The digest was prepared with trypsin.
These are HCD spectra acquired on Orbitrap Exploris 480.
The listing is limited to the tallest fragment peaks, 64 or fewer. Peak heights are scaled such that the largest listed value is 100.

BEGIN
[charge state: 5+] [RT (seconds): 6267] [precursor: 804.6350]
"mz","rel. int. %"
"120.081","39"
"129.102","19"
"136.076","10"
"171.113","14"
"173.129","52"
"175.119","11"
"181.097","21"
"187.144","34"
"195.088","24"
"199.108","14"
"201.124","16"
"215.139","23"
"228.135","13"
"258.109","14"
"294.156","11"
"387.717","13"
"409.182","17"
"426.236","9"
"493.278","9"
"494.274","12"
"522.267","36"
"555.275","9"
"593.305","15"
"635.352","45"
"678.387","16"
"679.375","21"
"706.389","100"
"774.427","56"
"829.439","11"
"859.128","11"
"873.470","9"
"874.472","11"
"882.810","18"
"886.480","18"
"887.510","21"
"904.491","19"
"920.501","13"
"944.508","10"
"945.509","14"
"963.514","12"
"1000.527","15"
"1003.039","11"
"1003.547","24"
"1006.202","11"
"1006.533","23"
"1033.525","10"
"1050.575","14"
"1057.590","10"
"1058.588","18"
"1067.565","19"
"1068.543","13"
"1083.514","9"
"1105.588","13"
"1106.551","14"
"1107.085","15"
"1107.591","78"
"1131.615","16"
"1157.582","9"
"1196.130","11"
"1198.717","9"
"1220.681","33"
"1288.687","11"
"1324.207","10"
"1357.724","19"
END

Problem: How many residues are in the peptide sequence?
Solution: 36 residues in total.

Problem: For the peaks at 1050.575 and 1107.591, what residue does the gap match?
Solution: The two peaks differ by 57.016; this matches glycine (G), residue mass 57.021.

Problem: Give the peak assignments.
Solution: y1 +R at 175.12, y6 at 774.43, y6++ at 387.72, y7 +L at 887.51, y8 +Y at 1050.58, y9 +G at 1107.59, y10 +L at 1220.68, y11++ +H at 679.38, y17++ at 1003.04, y18++ +E at 1067.57, y20++ +EK at 1196.13, y22+++ +AL at 859.13, y23+++ +A at 882.81, y24+++ +L at 920.50, y25+++ +E at 963.51, y26+++ +Q at 1006.20, b2 +GH at 195.09, b3 +V at 294.16, b4 +D at 409.18, b5 +I at 522.27, b6 +L at 635.35, b7 +A at 706.39, b9 +PT at 904.49, b11 +VQ at 1131.62, b9-H2O at 886.48, b10-H2O++ at 493.28, a5 at 494.27, internal LG at 171.11, internal TV-CO at 173.13, internal PT-H2O at 181.10, internal PT at 199.11, internal TV at 201.12, internal VQ at 228.14, internal QE at 258.11, internal PTVQ at 426.24, internal PTVQE at 555.28, Imm-F at 120.08, Imm-Y at 136.08, y17++ M+1 at 1003.55, y26+++ M+1 at 1006.53

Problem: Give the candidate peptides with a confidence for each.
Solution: GHVDILAPTVQELAALEKEAQTSFLHLGYLPNQLFR
Reliability: confident